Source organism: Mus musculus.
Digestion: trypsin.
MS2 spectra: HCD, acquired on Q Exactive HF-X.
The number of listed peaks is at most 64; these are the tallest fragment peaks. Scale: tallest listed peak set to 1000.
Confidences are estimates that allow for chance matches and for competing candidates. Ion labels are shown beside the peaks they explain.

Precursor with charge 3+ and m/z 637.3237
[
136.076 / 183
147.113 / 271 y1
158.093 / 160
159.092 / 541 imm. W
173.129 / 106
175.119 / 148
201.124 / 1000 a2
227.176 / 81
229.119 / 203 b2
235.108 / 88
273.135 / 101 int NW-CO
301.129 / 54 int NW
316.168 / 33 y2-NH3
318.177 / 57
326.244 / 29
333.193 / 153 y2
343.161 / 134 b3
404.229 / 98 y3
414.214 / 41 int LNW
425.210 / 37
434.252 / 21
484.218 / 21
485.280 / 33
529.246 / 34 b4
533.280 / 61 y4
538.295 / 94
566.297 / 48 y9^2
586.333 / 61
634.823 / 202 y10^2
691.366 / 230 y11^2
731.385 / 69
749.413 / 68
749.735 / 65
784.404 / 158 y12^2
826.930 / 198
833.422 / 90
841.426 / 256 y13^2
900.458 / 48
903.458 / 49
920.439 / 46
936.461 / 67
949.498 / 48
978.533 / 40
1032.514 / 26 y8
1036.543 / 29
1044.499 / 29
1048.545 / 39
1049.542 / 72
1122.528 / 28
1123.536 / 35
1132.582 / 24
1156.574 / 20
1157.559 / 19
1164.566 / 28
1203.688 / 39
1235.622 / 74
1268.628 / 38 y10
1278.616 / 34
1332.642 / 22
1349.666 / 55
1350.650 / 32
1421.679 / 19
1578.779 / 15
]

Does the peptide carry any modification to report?
None.

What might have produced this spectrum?
DLNWIHVRDVEEAWK (prob. 99%)

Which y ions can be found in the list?
y1, y2, y3, y4, y8, y9, y10, y11, y12 and y13.

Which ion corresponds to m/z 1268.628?
The annotation at m/z 1268.628 is y10, which stands for the last 10 residues (HVRDVEEAWK), charge 1+.

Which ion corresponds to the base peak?
That's a2 at m/z 201.124, in other words the first 2 residues (DL), charge 1+, minus CO.

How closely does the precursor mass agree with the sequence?
The error is +0.5 ppm relative to the theoretical m/z of 637.3234.